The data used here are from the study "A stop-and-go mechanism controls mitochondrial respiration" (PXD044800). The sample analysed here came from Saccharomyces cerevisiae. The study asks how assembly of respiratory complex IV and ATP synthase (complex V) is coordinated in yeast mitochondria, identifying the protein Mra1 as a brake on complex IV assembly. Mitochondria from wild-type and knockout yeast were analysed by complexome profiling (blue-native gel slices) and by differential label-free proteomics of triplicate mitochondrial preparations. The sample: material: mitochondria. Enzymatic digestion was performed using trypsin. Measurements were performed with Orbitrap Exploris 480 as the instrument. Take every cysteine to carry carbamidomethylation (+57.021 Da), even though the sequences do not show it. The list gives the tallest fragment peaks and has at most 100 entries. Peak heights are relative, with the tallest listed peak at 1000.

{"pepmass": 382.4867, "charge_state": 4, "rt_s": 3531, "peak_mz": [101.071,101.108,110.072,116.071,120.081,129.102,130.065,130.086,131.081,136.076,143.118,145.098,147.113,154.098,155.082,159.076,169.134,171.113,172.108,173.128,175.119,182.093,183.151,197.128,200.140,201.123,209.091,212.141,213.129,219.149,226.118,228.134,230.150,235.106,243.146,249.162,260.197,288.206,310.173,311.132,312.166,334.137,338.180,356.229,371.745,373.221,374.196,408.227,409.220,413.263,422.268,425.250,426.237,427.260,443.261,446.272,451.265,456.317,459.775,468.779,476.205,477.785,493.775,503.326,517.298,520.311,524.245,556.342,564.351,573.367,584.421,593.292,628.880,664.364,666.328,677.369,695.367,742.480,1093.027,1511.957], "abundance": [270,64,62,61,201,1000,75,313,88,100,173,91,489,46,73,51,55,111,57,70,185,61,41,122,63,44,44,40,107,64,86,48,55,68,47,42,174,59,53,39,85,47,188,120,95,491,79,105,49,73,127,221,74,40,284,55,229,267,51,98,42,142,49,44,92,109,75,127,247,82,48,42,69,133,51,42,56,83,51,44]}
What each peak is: 147.113 is y1 +K | 260.197 is y2 +L | 456.317 is y4 +PV | 742.480 is y7 +GTK | 371.745 is y7²⁺ | 422.268 is y8²⁺ +T | 243.146 is b2 +KN | 356.229 is b3 +L | 443.261 is b4 +S | 556.342 is b5 +L | 129.102 is y1-H2O | 130.086 is y1-NH3 | 413.263 is y8-H2O²⁺ | 477.785 is y9-NH3²⁺ | 226.118 is b2-NH3 | 425.250 is b4-H2O | 426.237 is b4-NH3 | 213.129 is b4-H2O²⁺ | 101.108 is a1 | 101.071 is imm. Q
ID: KNLSLQTGTKPVLK
Posterior probability: 0.99
Matched intensity: 45%; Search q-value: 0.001; From protein: Cytochrome b-c1 complex subunit 1, mitochondrial (COR1, P07256); Protein positions: 226-239; Organism: Saccharomyces cerevisiae; Observed mass: 1525.918 Da; Cleavage: one end was not made by the enzyme